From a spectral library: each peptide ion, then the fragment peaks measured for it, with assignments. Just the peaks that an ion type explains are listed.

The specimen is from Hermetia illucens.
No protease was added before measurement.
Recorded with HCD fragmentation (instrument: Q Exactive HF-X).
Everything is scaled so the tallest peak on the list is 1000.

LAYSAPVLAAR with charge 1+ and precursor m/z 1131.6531
(86.097, 182) immonium L/I
(112.087, 128) immonium R-NH3
(136.076, 395) immonium Y
(175.119, 1000) y(1)
(246.157, 106) y(2)
(310.214, 270) PVL internal
(317.193, 138) y(3)
(381.250, 297) APVL internal
(452.288, 186) PVLAA internal
(488.251, 132) b(5)-H2O
(506.262, 157) b(5)
(609.372, 534) y(6)-NH3
(626.395, 279) y(6)
(697.436, 140) y(7)
(1113.653, 260) precursor-H2O
(1114.622, 102) precursor-NH3
P(correct): 0.95